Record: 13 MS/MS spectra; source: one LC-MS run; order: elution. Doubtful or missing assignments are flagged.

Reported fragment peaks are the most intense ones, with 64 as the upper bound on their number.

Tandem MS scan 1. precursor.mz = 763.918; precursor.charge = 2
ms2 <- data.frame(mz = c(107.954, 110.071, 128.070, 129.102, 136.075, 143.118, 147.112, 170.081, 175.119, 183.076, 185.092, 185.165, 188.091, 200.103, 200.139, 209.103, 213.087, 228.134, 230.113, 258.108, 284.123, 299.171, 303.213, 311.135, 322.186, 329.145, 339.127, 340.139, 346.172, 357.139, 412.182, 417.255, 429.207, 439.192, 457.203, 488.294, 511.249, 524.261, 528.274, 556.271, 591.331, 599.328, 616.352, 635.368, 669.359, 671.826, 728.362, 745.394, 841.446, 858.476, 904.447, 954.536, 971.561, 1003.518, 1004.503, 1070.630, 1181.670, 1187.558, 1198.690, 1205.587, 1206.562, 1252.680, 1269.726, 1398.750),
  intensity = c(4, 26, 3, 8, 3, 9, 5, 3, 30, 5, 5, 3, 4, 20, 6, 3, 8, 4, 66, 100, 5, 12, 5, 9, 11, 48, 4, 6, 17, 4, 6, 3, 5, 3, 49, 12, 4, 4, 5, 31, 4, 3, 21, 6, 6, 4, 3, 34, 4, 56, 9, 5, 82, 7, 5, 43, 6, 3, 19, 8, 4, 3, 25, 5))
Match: [Carbamidomethyl]-AEAQVIIEQANKR
Certainty: 75%
Neutral mass: 1525.821 Da
Fragment matches: y_1 (175.119), int(AQ) (200.103), int(QV-CO) (200.139), int(QV) (228.134), a_2 (230.113), b_2 (258.108), int(AQV) (299.171), y_2 (303.213), b_3-H2O (311.135), b_3 (329.145), y_3 (417.255), a_4 (429.207), b_4-H2O (439.192), b_4 (457.203), y_4 (488.294), a_5 (528.274), b_5 (556.271), y_10-NH3²⁺ (591.331), y_5-NH3 (599.328), y_5 (616.352), y_11²⁺ (635.368), b_6 (669.359), y_6-NH3 (728.362), y_6 (745.394), y_7-NH3 (841.446), y_7 (858.476), y_8-NH3 (954.536), y_8 (971.561), y_9 (1070.630), y_10-NH3 (1181.670), y_10 (1198.690), y_11 (1269.726)

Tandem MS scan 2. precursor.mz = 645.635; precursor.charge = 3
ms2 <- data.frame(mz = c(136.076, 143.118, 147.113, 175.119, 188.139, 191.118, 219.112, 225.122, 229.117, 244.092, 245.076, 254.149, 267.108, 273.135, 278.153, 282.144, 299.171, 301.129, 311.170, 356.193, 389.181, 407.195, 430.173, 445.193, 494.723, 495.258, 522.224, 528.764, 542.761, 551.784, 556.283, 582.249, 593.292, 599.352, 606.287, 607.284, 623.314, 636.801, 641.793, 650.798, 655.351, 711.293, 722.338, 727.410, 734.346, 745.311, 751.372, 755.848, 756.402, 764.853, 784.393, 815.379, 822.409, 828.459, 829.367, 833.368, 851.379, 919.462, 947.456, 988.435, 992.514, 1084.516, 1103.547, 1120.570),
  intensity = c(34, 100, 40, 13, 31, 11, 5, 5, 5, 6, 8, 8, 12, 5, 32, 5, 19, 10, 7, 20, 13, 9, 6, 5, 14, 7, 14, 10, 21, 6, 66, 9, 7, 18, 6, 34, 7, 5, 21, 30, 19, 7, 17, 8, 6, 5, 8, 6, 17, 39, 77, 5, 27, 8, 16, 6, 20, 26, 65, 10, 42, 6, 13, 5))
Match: [Carbamidomethyl]-RLNDVEYHESIDEMK
Certainty: 65%
Neutral mass: 1933.883 Da
Fragment matches: imm Y (136.076), y_1 (147.113), int(VE) (229.117), int(DE) (245.076), int(HE) (267.108), int(YH-CO) (273.135), y_2 (278.153), int(YH) (301.129), y_3-H2O (389.181), y_3 (407.195), int(EYH) (430.173), int(ESID) (445.193), y_8²⁺ (494.723), y_4 (522.224), b_8²⁺ (542.761), b_4 (556.283), b_9²⁺ (607.284), b_10-H2O²⁺ (641.793), b_10²⁺ (650.798), b_5 (655.351), y_6 (722.338), b_12-H2O²⁺ (755.848), a_6 (756.402), b_12²⁺ (764.853), b_6 (784.393), y_7-H2O (833.368), y_7 (851.379), a_7 (919.462), b_7 (947.456), y_8 (988.435), b_8 (1084.516)

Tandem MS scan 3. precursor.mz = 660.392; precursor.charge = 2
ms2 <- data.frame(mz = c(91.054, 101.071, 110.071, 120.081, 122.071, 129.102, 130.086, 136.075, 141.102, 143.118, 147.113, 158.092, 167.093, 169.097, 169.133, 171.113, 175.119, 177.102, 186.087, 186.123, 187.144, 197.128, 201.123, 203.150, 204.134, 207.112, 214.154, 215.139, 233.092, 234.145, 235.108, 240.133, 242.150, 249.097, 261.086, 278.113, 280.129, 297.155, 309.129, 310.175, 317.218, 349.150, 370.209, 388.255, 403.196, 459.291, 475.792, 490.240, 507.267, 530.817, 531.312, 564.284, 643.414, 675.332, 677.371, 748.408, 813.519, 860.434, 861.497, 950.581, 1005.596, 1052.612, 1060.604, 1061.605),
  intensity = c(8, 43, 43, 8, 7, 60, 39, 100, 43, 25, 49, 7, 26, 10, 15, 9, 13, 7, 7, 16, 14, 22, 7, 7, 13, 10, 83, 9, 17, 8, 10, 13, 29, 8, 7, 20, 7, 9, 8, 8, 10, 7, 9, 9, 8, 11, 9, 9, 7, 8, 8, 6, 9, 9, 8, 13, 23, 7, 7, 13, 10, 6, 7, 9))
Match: [Carbamidomethyl]-AIQHGLAIAAGIK
Certainty: 55%
Neutral mass: 1318.769 Da
Fragment matches: a_1 (101.071), imm H (110.071), y_1-H2O (129.102), y_1-NH3 (130.086), int(GL-CO) (143.118), y_1 (147.113), int(GL) (171.113), a_2 (214.154), b_2 (242.150), y_3 (317.218), b_3 (370.209), y_4 (388.255), y_5 (459.291), y_10²⁺ (475.792), b_4-NH3 (490.240), b_4 (507.267), y_11-NH3²⁺ (531.312), b_5 (564.284), y_7 (643.414), b_6 (677.371), b_7 (748.408), y_9 (813.519), b_8 (861.497), y_10 (950.581), y_11-NH3 (1061.605)

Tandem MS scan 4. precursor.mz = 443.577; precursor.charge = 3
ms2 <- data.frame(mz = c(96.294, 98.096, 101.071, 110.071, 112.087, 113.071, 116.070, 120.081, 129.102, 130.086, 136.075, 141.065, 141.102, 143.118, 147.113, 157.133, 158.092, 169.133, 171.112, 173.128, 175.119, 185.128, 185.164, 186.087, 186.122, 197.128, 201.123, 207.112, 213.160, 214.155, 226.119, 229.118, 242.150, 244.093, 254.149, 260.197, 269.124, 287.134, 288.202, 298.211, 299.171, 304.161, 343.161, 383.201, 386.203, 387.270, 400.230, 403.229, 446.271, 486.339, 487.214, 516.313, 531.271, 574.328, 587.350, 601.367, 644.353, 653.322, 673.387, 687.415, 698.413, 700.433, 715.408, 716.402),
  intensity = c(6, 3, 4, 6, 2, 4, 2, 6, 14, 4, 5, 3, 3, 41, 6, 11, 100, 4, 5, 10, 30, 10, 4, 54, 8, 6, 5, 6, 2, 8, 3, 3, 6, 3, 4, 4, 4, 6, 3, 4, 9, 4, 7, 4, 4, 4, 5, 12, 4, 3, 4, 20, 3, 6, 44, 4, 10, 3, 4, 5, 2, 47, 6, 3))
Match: KENN[Deamidated]LGADVVLR
Certainty: 65%
Other candidates: KEN[Deamidated]NLGADVVLR (30%)
The peaks do not settle the modification site.
Taxon: Escherichia coli; Neutral mass: 1327.709 Da
Fragment matches, assuming the first: imm R-NH3 (112.087), y_1-NH3 (158.092), y_1 (175.119), int(LGA) (242.150), int(GAD) (244.093), y_2 (288.202), int(NN[Deamidated]L) (343.161), y_3 (387.270), y_4 (486.339), b_4 (487.214), y_5 (601.367)

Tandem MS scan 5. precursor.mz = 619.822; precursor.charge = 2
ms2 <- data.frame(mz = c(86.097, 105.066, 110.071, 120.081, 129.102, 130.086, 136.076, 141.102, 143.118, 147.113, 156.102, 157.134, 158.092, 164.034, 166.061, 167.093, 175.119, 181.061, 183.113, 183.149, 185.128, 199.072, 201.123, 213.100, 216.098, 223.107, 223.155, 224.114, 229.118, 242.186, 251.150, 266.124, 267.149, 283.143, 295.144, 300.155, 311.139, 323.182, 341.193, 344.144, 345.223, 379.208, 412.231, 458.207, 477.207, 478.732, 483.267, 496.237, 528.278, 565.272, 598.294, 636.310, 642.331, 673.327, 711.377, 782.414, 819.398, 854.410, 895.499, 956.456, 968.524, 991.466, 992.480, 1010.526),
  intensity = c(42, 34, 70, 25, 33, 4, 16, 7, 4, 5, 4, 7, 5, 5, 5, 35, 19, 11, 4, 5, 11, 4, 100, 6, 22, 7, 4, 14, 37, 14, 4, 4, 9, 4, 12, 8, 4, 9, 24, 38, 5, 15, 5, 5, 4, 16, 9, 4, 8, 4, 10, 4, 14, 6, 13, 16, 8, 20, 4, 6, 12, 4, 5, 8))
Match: DIDLALDAAH[Carbamidomethyl]K
Certainty: 90%
Modified residues: carbamidomethylation on H10; Theoretical neutral mass: 1237.6303 Da; Taxon: Escherichia coli; Neutral mass: 1237.629 Da
Fragment matches: imm L/I (86.097), imm H (110.071), y_1-H2O (129.102), y_1-NH3 (130.086), y_1 (147.113), int(LA-CO) (157.134), int(LA) (185.128), a_2 (201.123), b_2 (229.118), int(AH[Carbamidomethyl]) (266.124), int(DLA) (300.155), y_2-H2O (323.182), y_2 (341.193), b_3 (344.144), y_3 (412.231), y_4 (483.267), y_5 (598.294), y_6 (711.377), y_7 (782.414), y_8 (895.499), y_9 (1010.526)

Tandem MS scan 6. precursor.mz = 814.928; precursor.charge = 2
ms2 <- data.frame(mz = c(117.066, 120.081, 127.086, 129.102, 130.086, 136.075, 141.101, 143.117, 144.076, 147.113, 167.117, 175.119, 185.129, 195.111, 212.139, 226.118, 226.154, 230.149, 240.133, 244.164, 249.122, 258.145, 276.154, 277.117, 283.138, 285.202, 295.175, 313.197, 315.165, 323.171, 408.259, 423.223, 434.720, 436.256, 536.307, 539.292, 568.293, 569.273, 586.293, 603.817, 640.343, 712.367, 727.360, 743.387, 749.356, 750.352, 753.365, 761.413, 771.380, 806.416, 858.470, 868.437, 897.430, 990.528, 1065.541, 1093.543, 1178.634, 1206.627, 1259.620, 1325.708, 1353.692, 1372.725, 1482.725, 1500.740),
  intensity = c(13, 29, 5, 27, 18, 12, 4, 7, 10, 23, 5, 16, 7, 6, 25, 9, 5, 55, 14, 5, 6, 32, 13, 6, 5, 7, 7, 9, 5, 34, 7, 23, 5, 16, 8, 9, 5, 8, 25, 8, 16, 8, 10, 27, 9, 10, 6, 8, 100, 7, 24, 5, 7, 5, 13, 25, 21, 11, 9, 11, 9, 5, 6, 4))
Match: [Carbamidomethyl]-RVPETMPPQLFEK
Certainty: 55%
Neutral mass: 1627.841 Da
Fragment matches: imm F (120.081), y_1-H2O (129.102), y_1-NH3 (130.086), y_1 (147.113), int(PP-CO) (167.117), int(PP) (195.111), int(PQ) (226.118), int(FE-CO) (249.122), y_2-H2O (258.145), y_2 (276.154), int(FE) (277.117), a_2 (285.202), b_2 (313.197), int(PPQ) (323.171), y_3 (423.223), b_7²⁺ (434.720), int(PPQL) (436.256), y_4 (536.307), b_4 (539.292), b_10²⁺ (603.817), b_5 (640.343), int(PPQLFE) (712.367), a_6 (743.387), b_6-H2O (753.365), y_6 (761.413), b_6 (771.380), parent-NH3²⁺ (806.416), y_7 (858.470), b_7 (868.437), b_9 (1093.543), a_10 (1178.634), b_10 (1206.627), a_11 (1325.708), b_11 (1353.692), b_12 (1482.725)

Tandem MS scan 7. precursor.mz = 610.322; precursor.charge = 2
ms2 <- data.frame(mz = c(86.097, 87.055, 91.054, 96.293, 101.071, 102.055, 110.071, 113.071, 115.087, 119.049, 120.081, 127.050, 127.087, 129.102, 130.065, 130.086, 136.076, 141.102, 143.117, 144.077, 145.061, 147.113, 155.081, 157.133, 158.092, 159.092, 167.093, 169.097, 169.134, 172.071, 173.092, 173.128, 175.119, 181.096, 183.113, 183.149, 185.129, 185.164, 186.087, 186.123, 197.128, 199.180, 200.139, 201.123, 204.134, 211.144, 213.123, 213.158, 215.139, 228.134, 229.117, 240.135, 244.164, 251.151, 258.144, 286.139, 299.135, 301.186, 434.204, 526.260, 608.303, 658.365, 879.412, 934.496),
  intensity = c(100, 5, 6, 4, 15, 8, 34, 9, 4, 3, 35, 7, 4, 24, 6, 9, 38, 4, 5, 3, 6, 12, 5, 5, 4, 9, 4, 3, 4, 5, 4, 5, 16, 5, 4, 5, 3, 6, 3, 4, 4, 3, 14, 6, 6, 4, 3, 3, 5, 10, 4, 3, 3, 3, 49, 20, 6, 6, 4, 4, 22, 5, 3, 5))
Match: no reliable match
Neutral mass: 1218.629 Da

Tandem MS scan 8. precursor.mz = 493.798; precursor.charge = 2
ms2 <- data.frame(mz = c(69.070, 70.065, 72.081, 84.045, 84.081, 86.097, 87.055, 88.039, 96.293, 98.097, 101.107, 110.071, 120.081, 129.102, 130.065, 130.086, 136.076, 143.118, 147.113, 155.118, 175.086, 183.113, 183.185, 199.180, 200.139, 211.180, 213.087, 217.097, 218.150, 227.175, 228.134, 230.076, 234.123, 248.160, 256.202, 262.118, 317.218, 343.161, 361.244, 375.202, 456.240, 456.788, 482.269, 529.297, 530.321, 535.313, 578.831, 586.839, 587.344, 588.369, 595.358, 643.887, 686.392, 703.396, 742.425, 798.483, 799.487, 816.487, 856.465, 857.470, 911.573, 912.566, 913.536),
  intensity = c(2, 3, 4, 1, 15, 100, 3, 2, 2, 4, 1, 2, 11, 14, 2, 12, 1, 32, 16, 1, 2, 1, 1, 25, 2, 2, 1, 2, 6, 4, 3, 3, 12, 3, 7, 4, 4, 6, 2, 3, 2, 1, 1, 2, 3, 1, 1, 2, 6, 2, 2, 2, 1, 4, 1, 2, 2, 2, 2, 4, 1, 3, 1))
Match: [Carbamidomethyl]-LLDNLLTK
Certainty: 75%
Neutral mass: 985.581 Da
Fragment matches: imm K-NH3 (84.081), imm L/I (86.097), imm N (87.055), imm D (88.039), imm K (101.107), y_1-H2O (129.102), y_1-NH3 (130.086), a_1 (143.118), y_1 (147.113), int(LL-CO) (199.180), int(NL-CO) (200.139), int(LL) (227.175), int(NL) (228.134), int(DN) (230.076), y_2 (248.160), a_2 (256.202), int(LDN) (343.161), y_3 (361.244), y_5 (588.369), y_6 (703.396), y_7 (816.487)

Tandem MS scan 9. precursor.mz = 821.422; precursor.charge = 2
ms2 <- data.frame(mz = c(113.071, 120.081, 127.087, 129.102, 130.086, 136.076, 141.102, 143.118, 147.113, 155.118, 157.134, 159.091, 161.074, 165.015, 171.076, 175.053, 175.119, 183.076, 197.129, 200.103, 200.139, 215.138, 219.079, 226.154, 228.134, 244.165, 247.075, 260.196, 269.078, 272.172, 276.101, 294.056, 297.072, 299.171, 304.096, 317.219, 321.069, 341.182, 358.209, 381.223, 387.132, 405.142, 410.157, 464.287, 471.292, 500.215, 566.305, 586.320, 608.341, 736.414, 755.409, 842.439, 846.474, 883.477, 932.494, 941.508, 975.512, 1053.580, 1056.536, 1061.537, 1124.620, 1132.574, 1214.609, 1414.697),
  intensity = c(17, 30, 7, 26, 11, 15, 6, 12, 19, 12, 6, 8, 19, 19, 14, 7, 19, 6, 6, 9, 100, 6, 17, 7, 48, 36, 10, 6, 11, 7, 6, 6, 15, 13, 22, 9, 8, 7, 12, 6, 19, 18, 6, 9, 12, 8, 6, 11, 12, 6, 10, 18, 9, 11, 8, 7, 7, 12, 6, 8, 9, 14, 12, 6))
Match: [Carbamidomethyl]-MDTLAGIFGIGQHPK
Certainty: 70%
Neutral mass: 1640.829 Da
Fragment matches: imm F (120.081), y_1-H2O (129.102), y_1-NH3 (130.086), y_1 (147.113), a_1 (161.074), y_2-H2O (226.154), int(GIG) (228.134), y_2 (244.165), a_2 (276.101), int(IGQ) (299.171), b_2 (304.096), y_3 (381.223), b_3-H2O (387.132), b_3 (405.142), b_4-H2O (500.215), y_5 (566.305), y_7 (736.414), y_8 (883.477), y_10 (1053.580), y_11 (1124.620)

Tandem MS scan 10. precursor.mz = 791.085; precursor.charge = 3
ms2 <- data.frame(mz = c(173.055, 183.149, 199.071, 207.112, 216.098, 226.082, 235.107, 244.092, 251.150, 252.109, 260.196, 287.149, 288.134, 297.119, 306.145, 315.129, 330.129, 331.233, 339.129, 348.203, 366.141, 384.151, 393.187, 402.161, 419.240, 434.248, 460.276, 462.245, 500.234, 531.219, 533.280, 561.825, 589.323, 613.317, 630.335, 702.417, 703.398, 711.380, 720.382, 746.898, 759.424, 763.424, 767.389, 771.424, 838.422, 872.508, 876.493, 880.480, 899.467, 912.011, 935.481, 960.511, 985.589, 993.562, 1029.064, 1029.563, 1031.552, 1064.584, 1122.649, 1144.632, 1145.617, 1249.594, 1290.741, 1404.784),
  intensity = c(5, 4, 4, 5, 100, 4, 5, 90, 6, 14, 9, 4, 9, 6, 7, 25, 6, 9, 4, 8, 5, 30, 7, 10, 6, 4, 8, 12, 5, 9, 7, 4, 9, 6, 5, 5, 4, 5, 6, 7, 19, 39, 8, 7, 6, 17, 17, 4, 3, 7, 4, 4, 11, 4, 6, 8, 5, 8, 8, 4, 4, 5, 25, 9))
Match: [Carbamidomethyl]-DAASFAPLHNPAHLIGIEEALK
Certainty: 85%
Modified residues: carbamidomethylation on the N-terminus; Theoretical neutral mass: 2370.2332 Da; Taxon: Escherichia coli; Neutral mass: 2370.233 Da
Fragment matches: b_1 (173.055), int(SF-CO) (207.112), a_2 (216.098), b_2-H2O (226.082), int(SF) (235.107), b_2 (244.092), int(LH) (251.150), int(HN) (252.109), y_2 (260.196), int(ASF-H2O) (288.134), b_3-H2O (297.119), int(ASF) (306.145), b_3 (315.129), int(EEA) (330.129), y_3 (331.233), int(PLH) (348.203), b_4-H2O (384.151), b_4 (402.161), int(APLH) (419.240), y_4 (460.276), int(PLHN) (462.245), b_5-H2O (531.219), y_10²⁺ (561.825), y_5 (589.323), int(PLHNPA) (630.335), y_7 (759.424), y_14²⁺ (771.424), y_8 (872.508), y_16²⁺ (876.493), y_17²⁺ (912.011), y_9 (985.589), y_19²⁺ (1029.064), y_19²⁺ iso1 (1029.563), y_20²⁺ (1064.584), y_10 (1122.649), b_12 (1249.594), y_12 (1290.741), y_13 (1404.784)

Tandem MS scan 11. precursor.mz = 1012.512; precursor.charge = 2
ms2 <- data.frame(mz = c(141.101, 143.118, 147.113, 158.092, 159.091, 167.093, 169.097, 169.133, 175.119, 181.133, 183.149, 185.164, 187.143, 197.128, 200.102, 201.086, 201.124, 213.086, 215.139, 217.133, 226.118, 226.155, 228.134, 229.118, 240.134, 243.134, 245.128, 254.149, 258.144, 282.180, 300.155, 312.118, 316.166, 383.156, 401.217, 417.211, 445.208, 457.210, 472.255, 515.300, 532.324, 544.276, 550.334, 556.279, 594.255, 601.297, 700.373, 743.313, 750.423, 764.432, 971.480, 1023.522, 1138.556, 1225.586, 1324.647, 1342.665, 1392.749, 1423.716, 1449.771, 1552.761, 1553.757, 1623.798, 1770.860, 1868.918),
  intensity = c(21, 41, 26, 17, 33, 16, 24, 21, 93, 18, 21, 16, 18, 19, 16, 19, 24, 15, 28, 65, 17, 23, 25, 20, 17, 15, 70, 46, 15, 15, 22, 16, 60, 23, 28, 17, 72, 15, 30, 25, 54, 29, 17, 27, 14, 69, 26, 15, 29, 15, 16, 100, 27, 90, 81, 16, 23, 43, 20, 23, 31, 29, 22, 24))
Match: [Carbamidomethyl]-VPFAEVVSDGSEAFPFLR
Certainty: 60%
Neutral mass: 2023.009 Da
Fragment matches: y_1-NH3 (158.092), y_1 (175.119), int(AE) (201.086), int(EV-CO) (201.124), int(PF-CO) (217.133), a_2 (226.155), int(EV) (229.118), int(PF) (245.128), b_2 (254.149), int(AEV) (300.155), int(PFA) (316.166), b_3 (401.217), int(PFAE) (445.208), b_4 (472.255), y_4-NH3 (515.300), y_4 (532.324), int(PFAEV) (544.276), b_5 (601.297), b_6 (700.373), y_6 (750.423), y_9 (1023.522), y_10 (1138.556), y_11 (1225.586), y_12 (1324.647), y_13 (1423.716), y_14 (1552.761), y_14 iso1 (1553.757), y_15 (1623.798), y_16 (1770.860)

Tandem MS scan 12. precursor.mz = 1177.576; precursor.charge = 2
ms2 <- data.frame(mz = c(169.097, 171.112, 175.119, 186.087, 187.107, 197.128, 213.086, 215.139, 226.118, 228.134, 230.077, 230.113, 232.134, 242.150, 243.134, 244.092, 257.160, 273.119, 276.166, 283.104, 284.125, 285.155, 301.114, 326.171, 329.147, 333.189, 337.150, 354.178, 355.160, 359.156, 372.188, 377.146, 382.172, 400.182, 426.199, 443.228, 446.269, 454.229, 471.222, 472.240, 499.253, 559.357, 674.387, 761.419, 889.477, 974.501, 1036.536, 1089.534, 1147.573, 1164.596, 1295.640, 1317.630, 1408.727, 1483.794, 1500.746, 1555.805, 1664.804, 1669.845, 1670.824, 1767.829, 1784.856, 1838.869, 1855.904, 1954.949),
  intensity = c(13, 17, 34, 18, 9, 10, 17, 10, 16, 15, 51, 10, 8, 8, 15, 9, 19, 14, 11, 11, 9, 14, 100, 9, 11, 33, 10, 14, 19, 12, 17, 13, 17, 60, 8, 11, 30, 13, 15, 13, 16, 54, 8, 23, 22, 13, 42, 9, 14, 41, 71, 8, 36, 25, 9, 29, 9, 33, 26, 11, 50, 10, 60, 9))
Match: VDGGAVANN[Deamidated]FLMQFQSDILGTR
Certainty: 60%
Other candidates: VDGGAVAN[Deamidated]NFLMQFQSDILGTR (35%)
The peaks do not settle the modification site.
Taxon: Escherichia coli; Neutral mass: 2353.137 Da
Fragment matches, assuming the first: int(AV) (171.112), y_1 (175.119), int(AN) (186.087), a_2 (187.107), int(GAV) (228.134), int(NN[Deamidated]) (230.077), int(AVA) (242.150), y_2 (276.166), int(VAN) (285.155), int(ANN[Deamidated]) (301.114), b_4 (329.147), y_3 (333.189), a_5 (372.188), int(NN[Deamidated]F) (377.146), b_5-H2O (382.172), b_5 (400.182), y_4 (446.269), b_6 (499.253), y_5 (559.357), y_6 (674.387), y_7 (761.419), y_8 (889.477), y_9 (1036.536), y_10-NH3 (1147.573), y_10 (1164.596), y_11 (1295.640), y_12 (1408.727), y_13 (1555.805), y_14 (1670.824), y_15-NH3 (1767.829), y_15 (1784.856), y_16-NH3 (1838.869), y_16 (1855.904), y_17 (1954.949)

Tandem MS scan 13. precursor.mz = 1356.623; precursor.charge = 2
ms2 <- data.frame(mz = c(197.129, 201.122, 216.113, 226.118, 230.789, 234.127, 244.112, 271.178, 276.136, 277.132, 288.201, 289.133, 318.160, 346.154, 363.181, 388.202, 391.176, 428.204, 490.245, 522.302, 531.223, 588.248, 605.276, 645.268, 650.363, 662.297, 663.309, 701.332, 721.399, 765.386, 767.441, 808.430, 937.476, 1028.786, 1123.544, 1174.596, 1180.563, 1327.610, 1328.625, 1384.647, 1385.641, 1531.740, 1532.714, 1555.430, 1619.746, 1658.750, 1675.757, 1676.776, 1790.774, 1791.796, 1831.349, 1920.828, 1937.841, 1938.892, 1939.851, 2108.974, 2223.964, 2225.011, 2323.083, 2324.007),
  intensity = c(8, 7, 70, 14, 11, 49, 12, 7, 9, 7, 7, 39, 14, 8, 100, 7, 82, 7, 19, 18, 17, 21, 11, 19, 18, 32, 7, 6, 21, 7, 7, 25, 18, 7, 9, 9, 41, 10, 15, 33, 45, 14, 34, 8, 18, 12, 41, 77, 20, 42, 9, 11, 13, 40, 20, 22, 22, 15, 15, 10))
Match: [Carbamidomethyl]-WFVDGLFDGSFGFGGEESAGASFLR
Certainty: 85%
Modified residues: carbamidomethylation on the N-terminus; Theoretical neutral mass: 2711.2292 Da; Taxon: Escherichia coli; Neutral mass: 2711.231 Da
Fragment matches: a_1 (216.113), b_1 (244.112), y_2-NH3 (271.178), y_2 (288.201), a_2 (363.181), b_2 (391.176), b_3 (490.245), y_4 (522.302), b_4 (605.276), y_6 (650.363), b_5 (662.297), y_7 (721.399), y_8 (808.430), y_9 (937.476), y_11 (1123.544), y_12 (1180.563), y_13 (1327.610), y_14 (1384.647), b_12 (1385.641), y_15 (1531.740), b_13 (1532.714), y_17-NH3 (1658.750), y_17 (1675.757), y_18 (1790.774), y_19-NH3 (1920.828), y_19 (1937.841)

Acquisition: The sample comes from Escherichia coli. The proteins were cleaved with trypsin. How were the spectra acquired? On Q Exactive, using HCD.